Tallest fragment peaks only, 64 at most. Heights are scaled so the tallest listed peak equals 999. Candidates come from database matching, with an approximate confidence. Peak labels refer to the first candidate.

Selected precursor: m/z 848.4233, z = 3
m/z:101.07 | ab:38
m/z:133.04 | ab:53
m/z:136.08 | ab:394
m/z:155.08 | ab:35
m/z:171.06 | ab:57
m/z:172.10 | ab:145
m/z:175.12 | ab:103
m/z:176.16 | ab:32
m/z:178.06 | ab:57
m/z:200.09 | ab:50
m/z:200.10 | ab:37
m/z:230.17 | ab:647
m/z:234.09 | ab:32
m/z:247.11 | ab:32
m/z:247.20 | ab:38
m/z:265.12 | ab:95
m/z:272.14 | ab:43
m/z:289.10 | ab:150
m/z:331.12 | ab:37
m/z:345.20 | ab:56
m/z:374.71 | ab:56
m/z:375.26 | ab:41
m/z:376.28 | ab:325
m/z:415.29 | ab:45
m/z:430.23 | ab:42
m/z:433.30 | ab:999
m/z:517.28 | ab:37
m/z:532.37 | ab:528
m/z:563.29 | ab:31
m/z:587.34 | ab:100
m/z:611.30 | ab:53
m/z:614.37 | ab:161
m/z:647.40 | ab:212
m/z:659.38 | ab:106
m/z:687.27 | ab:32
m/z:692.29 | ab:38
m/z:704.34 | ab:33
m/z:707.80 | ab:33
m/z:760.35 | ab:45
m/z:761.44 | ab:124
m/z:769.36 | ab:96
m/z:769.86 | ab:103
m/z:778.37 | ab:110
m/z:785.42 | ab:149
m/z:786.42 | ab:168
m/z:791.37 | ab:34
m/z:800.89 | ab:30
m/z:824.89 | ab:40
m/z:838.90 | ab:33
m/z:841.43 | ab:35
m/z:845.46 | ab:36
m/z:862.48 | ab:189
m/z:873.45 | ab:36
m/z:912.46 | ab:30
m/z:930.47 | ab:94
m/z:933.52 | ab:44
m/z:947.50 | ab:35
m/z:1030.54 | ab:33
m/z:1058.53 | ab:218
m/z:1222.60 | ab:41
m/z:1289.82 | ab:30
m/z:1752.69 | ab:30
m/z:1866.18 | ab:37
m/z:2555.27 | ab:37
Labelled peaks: 376.28 y(1) +K[TMT6plex], 433.30 y(2) +G, 532.37 y(3) +V, 647.40 y(4) +D, 761.44 y(5) +N, 862.48 y(6) +T, 933.52 y(7) +A, 614.37 b(3) +[TMT6plex]-VGK[Succinyl], 786.42 b(5) +GD, 873.45 b(6) +S, 930.47 b(7) +G, 1058.53 b(8) +Q, 611.30 b(9)²⁺ +Y, 415.29 y(2)-H2O, 845.46 y(6)-NH3, 912.46 b(7)-H2O, 1030.54 a(8), 200.10 internal QA, 247.11 internal YT-H2O, 265.12 internal YT, 289.10 internal C[Carbamidomethyl]Q, 331.12 internal TND, 101.07 imm(Q), 133.04 imm(C(cam)), 136.08 imm(Y), 230.17 tag ion
Leading candidate: [TMT6plex]-VGK[Succinyl]GDSGQYTC[Carbamidomethyl]QATNDVGK[TMT6plex]
How sure: good, 90%
PTMs: a TMT 6/10/11-plex tag on the N-terminus, succinylation on K3, carbamidomethylation on C11 and a TMT 6/10/11-plex tag on K19 | Calculated monoisotopic mass: 2542.2375 Da | Share of listed intensity explained: 70% | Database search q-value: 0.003 | Protein's organism: Mus musculus | Precursor neutral mass: 2542.248 Da

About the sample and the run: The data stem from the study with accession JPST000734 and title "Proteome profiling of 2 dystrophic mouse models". Organism(s): Mus musculus. Proteins were subjected to digestion with trypsin. The instrument in this experiment was Q Exactive; ions were fragmented by HCD.